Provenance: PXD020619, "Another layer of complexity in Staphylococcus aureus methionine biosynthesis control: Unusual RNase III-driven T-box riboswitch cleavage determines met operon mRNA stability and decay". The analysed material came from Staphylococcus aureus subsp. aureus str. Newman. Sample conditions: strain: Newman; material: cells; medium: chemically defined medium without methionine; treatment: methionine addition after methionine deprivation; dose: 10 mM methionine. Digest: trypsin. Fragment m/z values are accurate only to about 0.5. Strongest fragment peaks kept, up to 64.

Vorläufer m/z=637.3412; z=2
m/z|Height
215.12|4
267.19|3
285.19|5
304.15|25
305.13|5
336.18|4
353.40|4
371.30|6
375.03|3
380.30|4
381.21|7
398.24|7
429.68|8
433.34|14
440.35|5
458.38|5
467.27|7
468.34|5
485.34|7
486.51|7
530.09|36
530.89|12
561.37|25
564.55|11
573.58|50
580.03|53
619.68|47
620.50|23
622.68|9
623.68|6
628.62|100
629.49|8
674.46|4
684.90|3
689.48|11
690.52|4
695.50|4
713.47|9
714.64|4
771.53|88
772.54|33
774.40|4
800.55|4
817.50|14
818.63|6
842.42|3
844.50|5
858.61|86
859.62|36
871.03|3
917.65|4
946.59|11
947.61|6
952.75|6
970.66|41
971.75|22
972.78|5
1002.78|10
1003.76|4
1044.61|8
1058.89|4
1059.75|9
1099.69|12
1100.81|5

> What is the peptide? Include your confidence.
GASSLSPLKEER (confidence 0.99)

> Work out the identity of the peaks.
{"285.19": "b4-H2O", "304.15": "y2", "398.24": "b5-H2O", "433.34": "y3", "485.34": "b6-H2O", "530.09": "y9^2", "561.37": "y4", "564.55": "y10-H2O^2", "573.58": "y10^2", "628.62": "prec-H2O^2", "674.46": "y5", "695.50": "b8-H2O", "713.47": "b8", "714.64": "b8 13C", "771.53": "y6", "772.54": "y6 13C", "858.61": "y7", "859.62": "y7 13C", "952.75": "b10-H2O", "970.66": "b10", "1099.69": "b11", "1100.81": "b11 13C"}

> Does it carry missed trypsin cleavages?
1 (after K9).

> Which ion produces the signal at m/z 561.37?
The signal at m/z 561.37 corresponds to y4, namely the last 4 residues (KEER), charge 1+.

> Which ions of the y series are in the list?
y2, y3, y4, y5, y6, y7, y9 and y10.

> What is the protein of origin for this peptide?
3-isopropylmalate dehydrogenase (leuB, P65100), residues 111 to 122.